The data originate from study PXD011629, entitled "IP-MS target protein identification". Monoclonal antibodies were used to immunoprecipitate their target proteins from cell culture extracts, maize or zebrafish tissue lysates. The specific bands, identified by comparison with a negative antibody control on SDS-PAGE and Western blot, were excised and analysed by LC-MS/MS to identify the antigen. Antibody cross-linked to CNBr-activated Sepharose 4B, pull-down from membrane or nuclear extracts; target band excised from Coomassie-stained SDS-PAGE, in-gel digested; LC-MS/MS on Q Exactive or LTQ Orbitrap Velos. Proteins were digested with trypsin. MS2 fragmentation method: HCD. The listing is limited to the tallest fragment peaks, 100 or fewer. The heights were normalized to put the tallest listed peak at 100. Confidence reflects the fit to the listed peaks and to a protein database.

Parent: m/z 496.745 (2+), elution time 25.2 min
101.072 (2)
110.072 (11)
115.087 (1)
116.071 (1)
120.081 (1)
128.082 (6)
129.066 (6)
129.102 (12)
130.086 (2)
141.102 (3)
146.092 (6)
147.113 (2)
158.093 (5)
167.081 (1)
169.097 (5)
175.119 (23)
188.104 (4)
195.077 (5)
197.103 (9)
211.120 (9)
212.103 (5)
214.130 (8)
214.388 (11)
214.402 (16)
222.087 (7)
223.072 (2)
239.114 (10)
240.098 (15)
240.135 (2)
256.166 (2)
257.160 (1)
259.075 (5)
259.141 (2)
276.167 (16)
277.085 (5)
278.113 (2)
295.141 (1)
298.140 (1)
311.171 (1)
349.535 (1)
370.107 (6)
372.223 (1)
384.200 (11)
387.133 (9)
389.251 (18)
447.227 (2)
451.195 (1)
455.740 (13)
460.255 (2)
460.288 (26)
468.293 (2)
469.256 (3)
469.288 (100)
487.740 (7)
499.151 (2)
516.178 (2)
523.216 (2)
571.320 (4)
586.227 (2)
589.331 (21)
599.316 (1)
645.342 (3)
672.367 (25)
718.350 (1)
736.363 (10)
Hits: {"QQM(ox)EALTR": "99%"}
Calculated monoisotopic mass: 991.4757 Da
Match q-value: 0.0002
Protein's organism: Homo sapiens
Order taken from the database: none
Peak assignments: y1 at 175.12; y2 at 276.17; y3 at 389.25; y4 at 460.29; y5 at 589.33; y6 at 736.36; y1-NH3 at 158.09; y2-NH3 at 259.14; y3-NH3 at 372.22; y5-H2O at 571.32; y6-CH4SO at 672.37; y6-H2O at 718.35; b2-H2O at 239.11; b2-NH3 at 240.10; b3-NH3 at 387.13; b4-NH3 at 516.18; b5-H2O at 586.23; a1 at 101.07; precursor-H2O 2+ at 487.74